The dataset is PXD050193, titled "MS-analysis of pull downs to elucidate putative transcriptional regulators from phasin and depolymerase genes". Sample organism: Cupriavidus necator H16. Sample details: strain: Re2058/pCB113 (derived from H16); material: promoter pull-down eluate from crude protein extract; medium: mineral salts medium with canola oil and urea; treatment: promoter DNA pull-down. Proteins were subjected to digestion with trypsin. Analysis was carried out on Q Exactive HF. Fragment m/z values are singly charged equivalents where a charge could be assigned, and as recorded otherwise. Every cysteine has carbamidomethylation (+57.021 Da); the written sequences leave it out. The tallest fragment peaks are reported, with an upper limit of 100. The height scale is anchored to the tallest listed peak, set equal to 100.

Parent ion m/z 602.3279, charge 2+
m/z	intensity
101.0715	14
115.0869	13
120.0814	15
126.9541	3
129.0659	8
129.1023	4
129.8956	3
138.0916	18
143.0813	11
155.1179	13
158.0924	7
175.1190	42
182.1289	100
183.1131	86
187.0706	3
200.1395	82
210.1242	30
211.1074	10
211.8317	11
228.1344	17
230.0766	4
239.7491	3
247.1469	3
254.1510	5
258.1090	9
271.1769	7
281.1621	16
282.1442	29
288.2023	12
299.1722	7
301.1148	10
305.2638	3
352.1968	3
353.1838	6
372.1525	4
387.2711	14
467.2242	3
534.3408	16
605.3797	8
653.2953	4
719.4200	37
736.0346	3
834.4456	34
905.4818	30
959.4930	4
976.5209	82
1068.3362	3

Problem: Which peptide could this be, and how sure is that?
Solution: QVAADNAFVLR
Probability correct: 99%

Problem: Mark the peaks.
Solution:
a1 101.0715
internal-AA-CO 115.0869
immonium F 120.0814
internal-AA 143.0813
y1-NH3 158.0924
y1 175.1190
internal-AD 187.0706
a2 200.1395
b2-H2O 210.1242
b2-NH3 211.1074
b2 228.1344
internal-DN 230.0766
internal-AAD 258.1090
a3 271.1769
b3-H2O 281.1621
b3-NH3 282.1442
y2 288.2023
b3 299.1722
internal-ADN 301.1148
b4-H2O 352.1968
b4-NH3 353.1838
internal-AADN 372.1525
y3 387.2711
b5-H2O 467.2242
y4 534.3408
y5 605.3797
b7-NH3 653.2953
y6 719.4200
y7 834.4456
y8 905.4818
y9-NH3 959.4930
y9 976.5209

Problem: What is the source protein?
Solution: Ferric uptake regulation protein (fur, Q0K502), residues 122 to 132.